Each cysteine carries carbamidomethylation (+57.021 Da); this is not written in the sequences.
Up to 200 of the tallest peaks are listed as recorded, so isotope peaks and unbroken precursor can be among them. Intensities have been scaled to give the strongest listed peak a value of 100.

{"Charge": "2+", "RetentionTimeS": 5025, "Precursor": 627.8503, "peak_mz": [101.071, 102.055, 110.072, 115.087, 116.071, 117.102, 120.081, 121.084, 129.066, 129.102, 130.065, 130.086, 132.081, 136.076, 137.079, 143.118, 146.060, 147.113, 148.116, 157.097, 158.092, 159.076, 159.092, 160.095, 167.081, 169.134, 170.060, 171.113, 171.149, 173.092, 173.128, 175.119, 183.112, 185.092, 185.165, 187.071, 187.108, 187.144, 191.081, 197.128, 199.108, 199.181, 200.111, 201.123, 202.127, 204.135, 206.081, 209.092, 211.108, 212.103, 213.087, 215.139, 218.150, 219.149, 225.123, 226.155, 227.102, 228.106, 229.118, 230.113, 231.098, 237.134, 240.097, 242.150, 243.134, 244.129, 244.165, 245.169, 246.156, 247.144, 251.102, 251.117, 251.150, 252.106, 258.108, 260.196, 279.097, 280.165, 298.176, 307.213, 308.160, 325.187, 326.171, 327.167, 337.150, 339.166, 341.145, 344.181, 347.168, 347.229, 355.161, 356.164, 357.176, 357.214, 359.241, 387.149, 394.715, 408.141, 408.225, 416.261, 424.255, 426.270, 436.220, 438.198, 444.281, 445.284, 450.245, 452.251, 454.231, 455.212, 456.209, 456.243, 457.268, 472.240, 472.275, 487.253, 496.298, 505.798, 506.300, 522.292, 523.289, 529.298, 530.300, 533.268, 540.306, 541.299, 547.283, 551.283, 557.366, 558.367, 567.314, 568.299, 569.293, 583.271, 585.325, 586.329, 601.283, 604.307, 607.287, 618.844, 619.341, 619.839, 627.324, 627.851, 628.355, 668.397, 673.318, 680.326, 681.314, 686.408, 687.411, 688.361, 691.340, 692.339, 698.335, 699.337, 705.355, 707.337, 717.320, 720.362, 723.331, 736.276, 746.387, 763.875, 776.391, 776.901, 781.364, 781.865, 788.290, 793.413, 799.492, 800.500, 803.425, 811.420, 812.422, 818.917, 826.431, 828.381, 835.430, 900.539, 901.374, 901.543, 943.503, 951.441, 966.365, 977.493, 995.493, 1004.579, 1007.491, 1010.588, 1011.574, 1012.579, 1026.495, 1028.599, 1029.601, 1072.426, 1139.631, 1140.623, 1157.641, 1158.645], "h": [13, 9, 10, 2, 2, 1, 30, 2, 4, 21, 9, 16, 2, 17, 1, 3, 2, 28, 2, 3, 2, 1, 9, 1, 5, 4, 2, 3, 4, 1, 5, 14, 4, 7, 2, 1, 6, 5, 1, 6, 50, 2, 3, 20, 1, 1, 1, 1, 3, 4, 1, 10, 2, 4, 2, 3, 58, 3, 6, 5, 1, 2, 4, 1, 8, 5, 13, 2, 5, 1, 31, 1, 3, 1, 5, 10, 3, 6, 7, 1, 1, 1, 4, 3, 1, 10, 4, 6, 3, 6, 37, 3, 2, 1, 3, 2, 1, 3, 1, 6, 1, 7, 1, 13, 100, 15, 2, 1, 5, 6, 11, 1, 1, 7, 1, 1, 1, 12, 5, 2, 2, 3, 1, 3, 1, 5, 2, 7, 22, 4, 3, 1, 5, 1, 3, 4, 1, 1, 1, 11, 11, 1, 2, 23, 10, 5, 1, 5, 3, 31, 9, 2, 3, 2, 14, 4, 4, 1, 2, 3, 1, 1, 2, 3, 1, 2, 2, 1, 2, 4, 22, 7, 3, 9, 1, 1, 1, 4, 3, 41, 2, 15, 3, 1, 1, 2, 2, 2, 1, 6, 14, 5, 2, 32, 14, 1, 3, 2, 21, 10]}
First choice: PEQTIEIPSIK
Reliability: secure
Modifications: none
Precursor mass error: -0.5 ppm
Share of listed intensity explained: 70%
Source protein: Apolipoprotein B-100 (APOB, P04114)
Protein's organism: Homo sapiens
Neutral mass: 1253.686 Da
Ions assigned:
Imm-Q	101.071
Imm-E	102.055
y1-H2O	129.102
y1-NH3	130.086
y1	147.113
y1 M+1	148.116
internal PS-CO	157.097
internal PS-H2O	167.081
internal SI-CO	173.128
internal SI-H2O	183.112
internal PS	185.092
internal TI-CO	187.144
internal TI-H2O	197.128
a2	199.108
a2 M+1	200.111
internal SI	201.123
internal SI M+1	202.127
b2-H2O	209.092
internal QT-H2O	212.103
internal TI	215.139
internal IE-H2O	225.123
b2	227.102
b2 M+1	228.106
internal QT	230.113
internal EQ-H2O	240.097
internal IE	243.134
internal EQ	258.108
y2	260.196
internal IPS-H2O	280.165
internal IPS	298.176
internal TIE-H2O	326.171
a3	327.167
b3-H2O	337.150
internal TIE	344.181
y3	347.229
b3	355.161
b3 M+1	356.164
y4-H2O	426.270
b4-H2O	438.198
y4	444.281
y4 M+1	445.284
b4	456.209
internal TIEI	457.268
internal EQTI	472.240
y9-H2O²⁺	505.798
y9-H2O²⁺ M+1	506.300
a5	541.299
b5-H2O	551.283
y5	557.366
y5 M+1	558.367
b5	569.293
precursor-H2O²⁺	618.844
precursor-NH3²⁺	619.341
precursor-NH3²⁺ M+1	619.839
precursor²⁺	627.851
precursor²⁺ M+1	628.355
y6-H2O	668.397
b6-H2O	680.326
b6-NH3	681.314
y6	686.408
y6 M+1	687.411
b6	698.335
b6 M+1	699.337
b7-H2O	793.413
y7	799.492
y7 M+1	800.500
b7	811.420
b7 M+1	812.422
y8	900.539
y8 M+1	901.543
b9-H2O	977.493
y9-H2O	1010.588
y9-NH3	1011.574
y9-NH3 M+1	1012.579
y9	1028.599
y9 M+1	1029.601
y10-H2O	1139.631
y10	1157.641
y10 M+1	1158.645

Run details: This one is from Homo sapiens. Acquired with HCD fragmentation.